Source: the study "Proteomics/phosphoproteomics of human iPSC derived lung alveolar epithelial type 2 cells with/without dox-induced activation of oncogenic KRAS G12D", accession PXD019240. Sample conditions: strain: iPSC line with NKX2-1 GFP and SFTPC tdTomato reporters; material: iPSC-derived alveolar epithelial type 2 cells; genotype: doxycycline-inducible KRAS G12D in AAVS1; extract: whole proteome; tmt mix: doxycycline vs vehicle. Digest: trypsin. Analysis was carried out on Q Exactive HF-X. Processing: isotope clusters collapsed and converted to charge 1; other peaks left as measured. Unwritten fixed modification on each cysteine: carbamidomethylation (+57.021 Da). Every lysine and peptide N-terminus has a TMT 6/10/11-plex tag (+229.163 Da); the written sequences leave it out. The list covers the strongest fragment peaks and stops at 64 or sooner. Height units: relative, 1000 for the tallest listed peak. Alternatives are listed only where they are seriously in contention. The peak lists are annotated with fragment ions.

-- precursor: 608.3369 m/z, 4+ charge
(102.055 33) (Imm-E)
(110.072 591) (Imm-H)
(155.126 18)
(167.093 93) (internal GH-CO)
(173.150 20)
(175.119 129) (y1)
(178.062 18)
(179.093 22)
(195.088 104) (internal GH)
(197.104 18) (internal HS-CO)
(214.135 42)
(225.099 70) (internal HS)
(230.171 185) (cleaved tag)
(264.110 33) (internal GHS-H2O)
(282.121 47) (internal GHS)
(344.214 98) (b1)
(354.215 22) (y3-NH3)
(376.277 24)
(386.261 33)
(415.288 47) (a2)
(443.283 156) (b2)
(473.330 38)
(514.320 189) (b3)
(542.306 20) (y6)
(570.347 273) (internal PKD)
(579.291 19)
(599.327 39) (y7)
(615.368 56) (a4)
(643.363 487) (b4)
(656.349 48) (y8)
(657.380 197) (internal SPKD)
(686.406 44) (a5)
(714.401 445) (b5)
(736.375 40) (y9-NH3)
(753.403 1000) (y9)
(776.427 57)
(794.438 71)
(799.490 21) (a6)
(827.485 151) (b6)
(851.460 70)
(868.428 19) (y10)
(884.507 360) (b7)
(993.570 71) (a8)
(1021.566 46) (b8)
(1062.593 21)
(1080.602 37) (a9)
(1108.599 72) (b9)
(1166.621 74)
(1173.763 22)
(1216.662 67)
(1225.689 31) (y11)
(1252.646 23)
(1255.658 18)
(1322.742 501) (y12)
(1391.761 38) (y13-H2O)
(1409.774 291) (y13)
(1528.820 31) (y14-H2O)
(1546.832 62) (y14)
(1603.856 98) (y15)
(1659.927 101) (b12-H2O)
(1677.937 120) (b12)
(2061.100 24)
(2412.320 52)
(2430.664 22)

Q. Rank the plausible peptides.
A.
1. NVAEALGHSPKDPGGGGGPVR (prob. 0.99)